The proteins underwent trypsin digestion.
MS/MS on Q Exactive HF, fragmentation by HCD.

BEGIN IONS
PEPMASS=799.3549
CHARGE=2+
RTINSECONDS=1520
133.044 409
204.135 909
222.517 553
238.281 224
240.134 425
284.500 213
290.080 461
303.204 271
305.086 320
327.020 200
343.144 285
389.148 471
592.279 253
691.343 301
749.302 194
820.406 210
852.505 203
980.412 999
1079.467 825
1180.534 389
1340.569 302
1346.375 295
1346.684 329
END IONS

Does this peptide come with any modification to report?
Yes; carbamidomethylation on C4, carbamidomethylation on C7 and carbamidomethylation on C10.

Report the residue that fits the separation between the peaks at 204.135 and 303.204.
Spacing 99.069 -> valine (V), residue mass 99.068.

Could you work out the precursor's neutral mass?
In daltons, 1596.695, from (m/z − 1.00728) × 2.

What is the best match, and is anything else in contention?
GTVC[Carbamidomethyl]TVC[Carbamidomethyl]EVC[Carbamidomethyl]EVGK [very strong]

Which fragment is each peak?
133.044 (imm. C(cam)) | 204.135 (y2) | 240.134 (b3-H2O) | 290.080 (internal C[Carbamidomethyl]E) | 303.204 (y3) | 389.148 (internal VC[Carbamidomethyl]E) | 592.279 (y5) | 691.343 (y6) | 980.412 (y8) | 1079.467 (y9) | 1180.534 (y10) | 1340.569 (y11)